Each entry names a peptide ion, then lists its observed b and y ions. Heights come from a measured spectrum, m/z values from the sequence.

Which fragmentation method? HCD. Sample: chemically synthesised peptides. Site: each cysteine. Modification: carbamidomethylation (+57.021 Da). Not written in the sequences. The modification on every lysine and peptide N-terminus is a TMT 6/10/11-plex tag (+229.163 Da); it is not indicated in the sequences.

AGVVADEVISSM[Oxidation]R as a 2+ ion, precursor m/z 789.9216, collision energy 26
175.119 260 y1
301.207 400 b1
322.154 30 y2
358.229 160 b2
409.186 40 y3
457.297 549 b3
496.218 90 y4
556.366 390 b4
609.302 60 y5
627.403 170 b5
708.371 170 y6
742.430 999 b6
837.413 619 y7
871.472 330 b7
952.440 100 y8
970.541 310 b8
1023.478 210 y9
1083.625 330 b9
1122.546 270 y10
1170.657 110 b10
1221.614 50 y11
1257.689 30 b11
1278.636 190 y12

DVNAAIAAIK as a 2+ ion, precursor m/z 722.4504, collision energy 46
345.197 999 b1
376.276 430 y1
444.266 250 b2
489.360 150 y2
558.308 619 b3
560.397 130 y3
629.346 609 b4
631.434 140 y4
700.383 699 b5
744.518 40 y5
813.467 200 b6
815.555 20 y6
884.504 150 b7
955.541 40 b8

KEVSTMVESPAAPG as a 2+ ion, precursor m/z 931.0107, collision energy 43
173.092 999 y2
244.129 120 y3
412.219 20 y5
587.428 210 b1
617.367 360 b7^2
681.889 300 b8^2
716.471 170 b2
725.405 90 b9^2
815.539 120 b3
902.571 110 b4
1003.619 160 b5
1134.659 170 b6
1233.728 80 b7
1362.770 50 b8
1449.802 20 b9

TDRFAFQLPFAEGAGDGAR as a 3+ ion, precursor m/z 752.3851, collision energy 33
175.119 173 y1
301.677 38 b3^2
303.178 999 y3
331.218 19 b1
410.729 38 b5^2
418.204 19 y4
446.245 96 b2
475.226 77 y5
484.264 58 b6^2
524.246 346 y11^2
546.263 58 y6
548.293 999 b7^2
580.788 58 y12^2
603.284 327 y7
604.835 903 b8^2
653.361 173 b9^2
726.896 269 b10^2
732.327 192 y8
762.414 230 b11^2
803.364 288 y9
826.935 211 b12^2
855.446 77 b13^2
890.965 58 b14^2
905.455 77 y17^2
919.475 19 b15^2
950.433 154 y10
967.520 38 b6
976.989 288 b16^2
1005.500 38 b17^2
1041.018 38 b18^2
1047.485 557 y11
1095.578 96 b7
1160.569 58 y12
1208.662 154 b8

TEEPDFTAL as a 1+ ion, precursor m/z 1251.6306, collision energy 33
331.218 190 b1
460.260 490 b2
589.303 999 b3
663.335 80 y6
686.356 60 b4
801.383 799 b5
948.451 190 b6
1049.499 180 b7
1120.536 120 b8

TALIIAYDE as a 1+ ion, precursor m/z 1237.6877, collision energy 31
331.218 100 b1
402.255 290 b2
426.151 20 y3
515.339 819 b3
628.423 999 b4
741.507 609 b5
812.544 460 b6
975.608 100 b7
1090.635 140 b8

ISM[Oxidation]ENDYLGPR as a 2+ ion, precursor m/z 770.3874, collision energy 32
175.119 67 y1
329.193 67 y3
343.254 466 b1
430.286 133 b2
605.341 999 y5
834.410 133 y7
935.434 200 b6
963.453 67 y8
1098.497 67 b7
1197.521 67 y10

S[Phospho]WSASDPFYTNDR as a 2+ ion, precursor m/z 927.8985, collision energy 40
175.119 559 y1
290.146 60 y2
397.169 90 b1
404.189 40 y3
408.188 90 y6^2
505.237 50 y4
668.300 60 y5
815.368 20 y6
912.421 999 y7
943.376 60 b6
1114.480 20 y9
1272.549 30 y11

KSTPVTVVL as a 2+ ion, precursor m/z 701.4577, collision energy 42
132.102 20 y1
231.170 90 y2
436.784 30 b4^2
486.318 709 b5^2
536.842 999 b6^2
586.376 130 b7^2
587.428 60 b1
635.910 10 b8^2
674.460 40 b2
775.508 100 b3
971.629 50 b5
1072.677 70 b6
1171.745 10 b7

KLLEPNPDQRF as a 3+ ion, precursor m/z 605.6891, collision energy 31
166.086 10 y1
294.218 40 b1^2
322.187 10 y2
331.666 20 y5^2
350.760 70 b2^2
407.302 140 b3^2
437.214 30 y7^2
450.246 599 y3
471.823 460 b4^2
520.349 50 b5^2
577.371 290 b6^2
587.428 20 b1
625.897 30 b7^2
662.326 120 y5
683.411 999 b8^2
700.512 20 b2
747.440 30 b9^2
776.369 30 y6
813.596 50 b3
873.421 300 y7
942.639 130 b4
1002.464 60 y8
1115.548 30 y9
1153.734 20 b6
1228.632 20 y10